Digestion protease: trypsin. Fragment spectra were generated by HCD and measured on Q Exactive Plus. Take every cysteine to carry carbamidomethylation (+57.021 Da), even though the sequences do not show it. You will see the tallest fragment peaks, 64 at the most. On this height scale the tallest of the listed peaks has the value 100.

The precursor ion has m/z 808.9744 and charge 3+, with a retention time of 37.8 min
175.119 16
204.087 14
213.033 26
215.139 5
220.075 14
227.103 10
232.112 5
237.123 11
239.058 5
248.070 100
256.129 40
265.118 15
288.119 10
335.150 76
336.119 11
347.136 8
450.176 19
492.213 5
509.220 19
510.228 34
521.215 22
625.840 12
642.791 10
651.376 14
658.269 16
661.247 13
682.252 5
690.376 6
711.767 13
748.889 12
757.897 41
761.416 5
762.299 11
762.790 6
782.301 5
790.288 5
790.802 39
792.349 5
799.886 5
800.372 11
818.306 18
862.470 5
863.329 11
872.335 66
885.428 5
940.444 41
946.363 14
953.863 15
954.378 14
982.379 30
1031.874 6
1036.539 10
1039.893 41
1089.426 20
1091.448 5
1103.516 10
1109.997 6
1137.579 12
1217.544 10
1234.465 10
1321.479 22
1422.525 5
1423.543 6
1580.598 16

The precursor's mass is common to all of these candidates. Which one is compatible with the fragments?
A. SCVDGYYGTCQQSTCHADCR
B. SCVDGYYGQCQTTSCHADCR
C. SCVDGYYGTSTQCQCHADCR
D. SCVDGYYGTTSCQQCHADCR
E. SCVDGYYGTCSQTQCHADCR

Final answer: D, SCVDGYYGTTSCQQCHADCR.

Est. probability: 99%
Annotated peaks: 175.119 = y1; 220.075 = a2; 248.070 = b2; 335.150 = y2; 336.119 = int DGY; 347.136 = b3; 450.176 = y3; 521.215 = y4; 658.269 = y5; 661.247 = y10^2; 682.252 = b6; 711.767 = y11^2; 762.299 = y12^2; 782.301 = y13-NH3^2; 790.802 = y13^2; 818.306 = y6; 863.329 = y14-H2O^2; 872.335 = y14^2; 946.363 = y7; 953.863 = y15^2; 982.379 = y16^2; 1039.893 = y17^2; 1089.426 = y18^2; 1234.465 = y9; 1321.479 = y10; 1422.525 = y11; 1580.598 = y13